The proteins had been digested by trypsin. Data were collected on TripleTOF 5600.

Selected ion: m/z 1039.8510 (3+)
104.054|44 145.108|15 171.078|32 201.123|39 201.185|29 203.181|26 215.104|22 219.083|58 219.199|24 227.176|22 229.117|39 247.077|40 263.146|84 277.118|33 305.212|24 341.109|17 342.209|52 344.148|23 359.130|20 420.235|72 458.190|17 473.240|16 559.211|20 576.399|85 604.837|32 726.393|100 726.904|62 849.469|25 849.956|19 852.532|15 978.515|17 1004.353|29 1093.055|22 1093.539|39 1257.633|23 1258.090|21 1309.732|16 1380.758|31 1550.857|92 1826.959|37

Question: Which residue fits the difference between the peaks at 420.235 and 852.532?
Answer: The match is lysine (K) with an iTRAQ 8-plex tag: gap 432.297, residue mass 432.300.

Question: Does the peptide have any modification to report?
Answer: Yes. Modification list: an iTRAQ 8-plex tag on the N-terminus and an iTRAQ 8-plex tag on K2.

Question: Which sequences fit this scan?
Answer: (+304.21)-DK(+304.21)PSGDTAAVFEEGGDVDDLLDMI (0.99)

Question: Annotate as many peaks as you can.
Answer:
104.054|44 [imm M] 145.108|15 [unassigned] 171.078|32 [unassigned] 201.123|39 [DL-CO internal] 201.185|29 [unassigned] 203.181|26 [unassigned] 215.104|22 [DV internal] 219.083|58 [unassigned] 219.199|24 [unassigned] 227.176|22 [LL internal] 229.117|39 [DL internal] 247.077|40 [unassigned] 263.146|84 [y2] 277.118|33 [FE internal] 305.212|24 [whole tag] 341.109|17 [unassigned] 342.209|52 [unassigned] 344.148|23 [unassigned] 359.130|20 [unassigned] 420.235|72 [b1] 458.190|17 [PSGDT internal] 473.240|16 [y4-H2O] 559.211|20 [unassigned] 576.399|85 [unassigned] 604.837|32 [b6++] 726.393|100 [b9++] 726.904|62 [unassigned] 849.469|25 [b11++] 849.956|19 [unassigned] 852.532|15 [b2] 978.515|17 [b13++] 1004.353|29 [unassigned] 1093.055|22 [b16++] 1093.539|39 [unassigned] 1257.633|23 [b19++] 1258.090|21 [unassigned] 1309.732|16 [b7] 1380.758|31 [b8] 1550.857|92 [b10] 1826.959|37 [b12]

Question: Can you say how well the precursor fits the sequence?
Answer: theoretical_mz=1039.8513; error=-0.3 ppm.

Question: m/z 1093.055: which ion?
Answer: m/z 1093.055 corresponds to b16++, i.e. the first 16 residues (DKPSGDTAAVFEEGGD), charge 2+.

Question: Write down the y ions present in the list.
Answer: y2.

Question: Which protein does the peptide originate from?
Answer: X-ray repair cross-complementing protein 5 (XRCC5, P13010), residues 709 to 732.